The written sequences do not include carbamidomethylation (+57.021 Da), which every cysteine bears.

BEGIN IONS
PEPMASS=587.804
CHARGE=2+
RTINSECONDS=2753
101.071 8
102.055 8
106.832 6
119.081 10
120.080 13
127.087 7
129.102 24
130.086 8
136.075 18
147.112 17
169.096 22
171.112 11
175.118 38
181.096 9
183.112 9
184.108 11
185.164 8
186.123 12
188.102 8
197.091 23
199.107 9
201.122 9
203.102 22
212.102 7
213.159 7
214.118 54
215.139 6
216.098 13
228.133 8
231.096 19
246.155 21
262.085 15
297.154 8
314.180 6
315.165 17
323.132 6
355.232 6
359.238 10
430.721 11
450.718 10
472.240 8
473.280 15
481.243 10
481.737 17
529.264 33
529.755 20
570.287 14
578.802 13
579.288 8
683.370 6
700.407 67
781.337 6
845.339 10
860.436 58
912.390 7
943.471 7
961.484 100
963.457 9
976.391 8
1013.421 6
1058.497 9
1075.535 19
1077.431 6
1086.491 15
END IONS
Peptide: VNTCLNNLAR
Estimated confidence: 99%
Explained intensity: 59% | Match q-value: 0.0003 | From protein: indole-3-pyruvate monooxygenase (Mp_6g01420, A0AAF6BME2) | Residues: 382-391 | Taxon: Marchantia polymorpha | Neutral mass: 1173.593 Da | Residues whose order the peaks leave open: L5-N6
Explained peaks: 175.118 [y(1)], 246.155 [y(2)], 359.238 [y(3)], 473.280 [y(4)], 700.407 [y(6)], 860.436 [y(7)], 430.721 [y(7)^2], 961.484 [y(8)], 481.243 [y(8)^2], 1075.535 [y(9)], 214.118 [b(2)], 315.165 [b(3)], 943.471 [y(8)-H2O], 472.240 [y(8)-H2O^2], 1058.497 [y(9)-NH3], 529.264 [y(9)-H2O^2], 529.755 [y(9)-NH3^2], 197.091 [b(2)-NH3], 297.154 [b(3)-H2O], 186.123 [a(2)], 579.288 [prec-NH3^2], 188.102 [NT-CO internal], 216.098 [NT internal], 228.133 [LN internal], 262.085 [TC internal]

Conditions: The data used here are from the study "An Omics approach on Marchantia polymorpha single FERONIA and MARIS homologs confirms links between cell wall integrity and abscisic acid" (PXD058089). This sample is of Marchantia polymorpha origin. Experimental condition: run type: fraction series; material: thallus with rhizoids; pooled conditions: Tak-1, Tak-2, Mpfer-1, Mpmri-1; extract: strong cation exchange fractionation; fraction: SCX fraction 5. Protein digestion was performed with trypsin. Fragmentation: HCD; instrument: Q Exactive Plus.